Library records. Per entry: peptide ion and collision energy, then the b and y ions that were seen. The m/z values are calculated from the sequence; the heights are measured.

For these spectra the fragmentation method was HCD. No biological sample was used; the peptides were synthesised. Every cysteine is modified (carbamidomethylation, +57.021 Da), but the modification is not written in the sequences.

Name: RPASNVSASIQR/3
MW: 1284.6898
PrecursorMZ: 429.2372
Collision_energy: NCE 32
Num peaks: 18
175.119 12 y1
254.161 4 b2
263.640 1 b5++
303.178 13 y2
313.174 2 b6++
325.198 6 b3
356.690 2 b7++
412.230 8 b4
416.262 11 y3
481.257 2 y9++
503.294 43 y4
526.273 100 b5
574.331 42 y5
625.342 18 b6
661.363 58 y6
712.374 4 b7
760.431 2 y7
783.411 1 b8

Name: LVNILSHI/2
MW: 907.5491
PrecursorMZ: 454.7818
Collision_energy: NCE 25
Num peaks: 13
132.102 2 y1
213.160 35 b2
269.161 16 y2
327.203 16 b3
348.706 2 y6++
356.193 20 y3
398.240 2 y7++
440.287 3 b4
469.277 26 y4
582.361 13 y5
696.404 100 y6
777.462 2 b7
795.472 14 y7

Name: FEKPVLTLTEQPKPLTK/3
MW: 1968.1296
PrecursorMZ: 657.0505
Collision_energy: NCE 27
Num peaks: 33
147.113 8 y1
248.160 4 y2
277.118 13 b2
342.226 5 y6++
405.213 6 b3
458.297 11 y4
470.777 3 y8++
515.303 4 b9++
521.301 8 y9++
577.843 3 y10++
579.824 2 b10++
586.392 2 y5
628.366 5 y11++
683.445 30 y6
684.909 11 y12++
714.419 4 b6
734.443 6 y13++
756.427 2 b13++
782.969 100 y14++
811.504 3 y7
815.466 6 b7
847.017 24 y15++
861.495 5 b15++
911.538 2 y16++
912.019 4 b16++
928.550 4 b8
940.546 6 y8
1041.594 14 y9
1154.678 4 y10
1158.641 4 b10
1255.726 4 y11
1286.699 2 b11
1368.810 3 y12

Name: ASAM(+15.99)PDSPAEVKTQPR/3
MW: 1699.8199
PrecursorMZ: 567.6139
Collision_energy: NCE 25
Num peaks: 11
159.076 1 b2
230.114 2 b3
364.724 1 y6++
377.149 14 b4
501.278 1 y4
513.291 1 y9++
556.807 5 y10++
614.320 2 y11++
662.846 100 y12++
736.364 7 y13++
771.883 4 y14++

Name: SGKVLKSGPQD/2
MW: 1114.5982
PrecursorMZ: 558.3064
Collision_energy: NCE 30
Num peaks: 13
145.061 4 b2
273.156 34 b3
359.156 19 y3
372.224 74 b4
416.178 10 y4
485.308 36 b5
486.280 29 y9++
491.788 19 b10++
503.210 19 y5
514.790 14 y10++
631.305 39 y6
744.389 100 y7
843.457 88 y8

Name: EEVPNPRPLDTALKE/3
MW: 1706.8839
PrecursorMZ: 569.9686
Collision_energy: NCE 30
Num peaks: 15
148.060 4 y1
259.092 38 b2
276.155 18 y2
358.161 4 b3
389.239 4 y3
443.748 1 y8++
460.277 1 y4
561.324 8 y5
570.325 41 y10++
627.346 13 y11++
675.872 100 y12++
725.407 11 y13++
789.928 1 y14++
886.488 3 y8
1139.642 1 y10

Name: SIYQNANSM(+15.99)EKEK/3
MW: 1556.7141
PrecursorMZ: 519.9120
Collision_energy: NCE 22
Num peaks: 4
201.123 14 b2
533.745 4 y9++
597.775 7 y10++
679.306 100 y11++

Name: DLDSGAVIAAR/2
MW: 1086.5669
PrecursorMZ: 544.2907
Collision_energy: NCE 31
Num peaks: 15
175.119 6 y1
229.118 43 b2
246.156 5 y2
317.193 14 y3
344.145 22 b3
430.277 33 y4
431.177 6 b4
488.199 3 b5
529.346 34 y5
559.236 7 b6
600.383 15 y6
657.404 46 y7
658.304 3 b7
744.436 56 y8
859.463 100 y9

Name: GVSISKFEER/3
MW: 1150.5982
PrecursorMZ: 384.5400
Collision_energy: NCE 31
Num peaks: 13
157.097 19 b2
175.119 18 y1
244.129 3 b3
304.162 29 y2
354.687 9 y5++
398.203 30 y6++
433.204 19 y3
454.745 5 y7++
489.251 3 b9++
498.261 20 y8++
580.273 85 y4
708.367 20 y5
795.400 100 y6

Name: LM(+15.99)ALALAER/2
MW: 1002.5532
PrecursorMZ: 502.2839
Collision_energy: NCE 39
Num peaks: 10
175.119 35 y1
261.127 35 b2
304.162 5 y2
332.164 24 b3
375.199 14 y3
488.283 21 y4
559.320 55 y5
672.404 39 y6
743.441 100 y7
890.476 2 y8

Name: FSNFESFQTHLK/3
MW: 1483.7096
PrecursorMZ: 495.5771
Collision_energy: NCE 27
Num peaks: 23
147.113 10 y1
235.108 31 b2
249.655 1 y4++
260.197 12 y2
313.685 2 y5++
349.151 17 b3
387.219 7 y6++
397.256 11 y3
430.735 16 y7++
495.256 11 y8++
496.219 5 b4
498.303 32 y4
568.790 37 y9++
613.267 1 b10++
625.262 5 b5
625.812 59 y10++
626.362 29 y5
669.328 100 y11++
712.294 7 b6
773.430 21 y6
860.462 47 y7
989.505 28 y8
1136.573 8 y9